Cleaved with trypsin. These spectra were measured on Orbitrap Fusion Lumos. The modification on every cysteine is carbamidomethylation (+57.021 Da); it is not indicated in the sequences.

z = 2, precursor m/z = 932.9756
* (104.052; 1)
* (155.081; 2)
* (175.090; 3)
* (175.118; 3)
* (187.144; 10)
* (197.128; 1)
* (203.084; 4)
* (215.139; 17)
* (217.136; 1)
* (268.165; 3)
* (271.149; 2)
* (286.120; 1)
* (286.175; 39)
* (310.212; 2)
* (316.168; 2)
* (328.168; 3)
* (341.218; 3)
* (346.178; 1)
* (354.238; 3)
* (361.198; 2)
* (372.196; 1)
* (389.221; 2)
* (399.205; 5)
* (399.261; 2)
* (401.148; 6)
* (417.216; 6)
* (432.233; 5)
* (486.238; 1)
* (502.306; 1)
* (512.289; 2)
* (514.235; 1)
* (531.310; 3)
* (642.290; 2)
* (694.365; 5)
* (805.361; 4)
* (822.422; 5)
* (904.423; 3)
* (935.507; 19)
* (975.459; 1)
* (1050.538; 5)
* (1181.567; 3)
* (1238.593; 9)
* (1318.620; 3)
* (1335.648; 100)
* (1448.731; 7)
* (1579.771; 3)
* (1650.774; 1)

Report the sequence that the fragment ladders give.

The 2+ precursor ion, m/z 932.9756, has neutral mass 1863.937 Da.

y ions read from the C-terminal end; the starting point is water plus a proton (19.018):
y1 175.118: +156.100 = R
y2 361.198: +186.080 = W
y3 432.233: +71.035 = A
y5 694.365: +262.132 = a gap that may be V + Y (this step gives no order)
y6 822.422: +128.057 = Q
y7 935.507: +113.085 = L/I
y8 1050.538: +115.031 = D
y9 1181.567: +131.029 = M
y10 1238.593: +57.026 = G
y11 1335.648: +97.055 = P
y12 1448.731: +113.083 = L/I
y13 1579.771: +131.040 = M
From the end of the y ladder to the whole peptide (MH+): 285.17 = an open gap

b fragments, read from the N-terminus, starting with one proton (1.007):
b2 215.139: +214.132 = a gap that may be L/I + T (this step gives no order)
b3 286.175: +71.036 = A
b4 417.216: +131.041 = M

From these steps alone: [gap 214.132]AMLPGMDLQ[gap 262.132]AWR. Any L could be I.

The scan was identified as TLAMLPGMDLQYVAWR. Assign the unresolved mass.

Gap 214.132 -> TL (214.132)
Gap 262.132 -> YV (262.132)
Total: 1863.938 Da calculated, 1863.937 Da from the precursor.

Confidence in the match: 99%
Matched peaks:
- y1 +R, 175.118
- y2 +W, 361.198
- y3 +A, 432.233
- y5 +YV, 694.365
- y6 +Q, 822.422
- y7 +L, 935.507
- y8 +D, 1050.538
- y9 +M, 1181.567
- y10 +G, 1238.593
- y11 +P, 1335.648
- y12 +L, 1448.731
- y13 +M, 1579.771
- b2 +TL, 215.139
- b3 +A, 286.175
- b4 +M, 417.216
- y11-NH3, 1318.620
- b2-H2O, 197.128
- b3-H2O, 268.165
- b4-H2O, 399.205
- b5-H2O, 512.289
- a2, 187.144
- a4, 389.221
- int PG, 155.081
- int AM-CO, 175.090
- int AM, 203.084
- int PGM, 286.120
- int LAM, 316.168
- int PGMD, 401.148
- int PGMDL, 514.235
- int PGMDLQ, 642.290
- M immonium, 104.052